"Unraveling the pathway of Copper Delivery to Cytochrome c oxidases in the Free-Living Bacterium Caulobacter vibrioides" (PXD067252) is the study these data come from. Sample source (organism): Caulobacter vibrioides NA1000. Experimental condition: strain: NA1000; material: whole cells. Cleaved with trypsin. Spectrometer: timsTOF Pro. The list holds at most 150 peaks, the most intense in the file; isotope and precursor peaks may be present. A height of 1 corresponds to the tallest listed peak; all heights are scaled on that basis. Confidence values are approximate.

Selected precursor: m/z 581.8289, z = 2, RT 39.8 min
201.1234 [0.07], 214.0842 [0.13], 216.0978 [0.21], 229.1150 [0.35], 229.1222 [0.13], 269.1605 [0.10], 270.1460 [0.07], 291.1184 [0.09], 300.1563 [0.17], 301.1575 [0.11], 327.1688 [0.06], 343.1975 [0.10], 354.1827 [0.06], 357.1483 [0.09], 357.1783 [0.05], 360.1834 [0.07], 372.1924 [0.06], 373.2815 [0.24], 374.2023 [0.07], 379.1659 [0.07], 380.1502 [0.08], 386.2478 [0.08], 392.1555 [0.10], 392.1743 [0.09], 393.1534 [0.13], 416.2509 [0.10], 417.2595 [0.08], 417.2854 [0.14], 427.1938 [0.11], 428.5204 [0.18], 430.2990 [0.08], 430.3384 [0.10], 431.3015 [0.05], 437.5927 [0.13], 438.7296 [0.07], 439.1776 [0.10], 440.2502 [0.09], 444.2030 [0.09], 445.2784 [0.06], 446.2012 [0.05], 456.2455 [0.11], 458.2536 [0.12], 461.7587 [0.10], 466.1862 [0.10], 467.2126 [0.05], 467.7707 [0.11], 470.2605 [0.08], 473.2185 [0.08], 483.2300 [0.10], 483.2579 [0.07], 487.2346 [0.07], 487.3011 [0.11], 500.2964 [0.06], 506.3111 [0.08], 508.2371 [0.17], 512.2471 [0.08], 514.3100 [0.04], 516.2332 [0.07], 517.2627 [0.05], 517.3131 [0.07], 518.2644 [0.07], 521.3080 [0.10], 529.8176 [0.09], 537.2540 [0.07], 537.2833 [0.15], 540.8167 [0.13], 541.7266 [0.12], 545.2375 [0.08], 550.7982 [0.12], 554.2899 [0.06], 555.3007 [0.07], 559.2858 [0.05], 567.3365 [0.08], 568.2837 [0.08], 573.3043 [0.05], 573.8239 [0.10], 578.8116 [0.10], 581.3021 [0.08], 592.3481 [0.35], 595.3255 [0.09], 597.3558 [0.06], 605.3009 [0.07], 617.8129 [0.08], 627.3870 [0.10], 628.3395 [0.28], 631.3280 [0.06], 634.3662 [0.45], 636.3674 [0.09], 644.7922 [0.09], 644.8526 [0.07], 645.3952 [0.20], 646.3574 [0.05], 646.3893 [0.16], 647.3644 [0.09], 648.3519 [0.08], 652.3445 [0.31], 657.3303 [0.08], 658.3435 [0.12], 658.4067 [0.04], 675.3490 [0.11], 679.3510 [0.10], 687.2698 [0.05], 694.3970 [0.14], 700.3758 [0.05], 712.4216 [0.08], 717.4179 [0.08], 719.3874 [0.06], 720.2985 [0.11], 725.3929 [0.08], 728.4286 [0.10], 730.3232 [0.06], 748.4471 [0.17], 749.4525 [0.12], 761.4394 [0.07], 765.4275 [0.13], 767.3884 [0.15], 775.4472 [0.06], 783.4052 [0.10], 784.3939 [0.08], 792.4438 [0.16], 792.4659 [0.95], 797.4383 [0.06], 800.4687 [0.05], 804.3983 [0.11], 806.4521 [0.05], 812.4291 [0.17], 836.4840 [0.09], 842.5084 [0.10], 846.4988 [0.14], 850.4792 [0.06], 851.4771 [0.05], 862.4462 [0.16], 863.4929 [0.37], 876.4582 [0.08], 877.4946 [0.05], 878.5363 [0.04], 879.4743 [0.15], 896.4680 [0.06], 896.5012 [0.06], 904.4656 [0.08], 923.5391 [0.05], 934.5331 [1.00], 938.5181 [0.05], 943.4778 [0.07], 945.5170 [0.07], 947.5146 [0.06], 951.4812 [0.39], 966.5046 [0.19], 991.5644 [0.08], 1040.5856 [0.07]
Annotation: 373.2815 [y3 +LLK]; 430.2990 [y4 +G]; 645.3952 [y6 +NT]; 792.4659 [y7 +F]; 863.4929 [y8 +A]; 934.5331 [y9 +A]; 467.7707 [y9^2+]; 229.1150 [b2 +DI]; 300.1563 [b3 +A]; 518.2644 [b5 +AF]; 627.3870 [y6-H2O]; 775.4472 [y7-NH3]; 201.1234 [a2]; 573.3043 [precursor-NH3^2+]
Peptide candidates:
  DIAAFNTGLLK (confidence 99%)
Elemental formula: C53H87N13O16 | Intensity explained: 22% | Cleavages seen: 6 of 10 | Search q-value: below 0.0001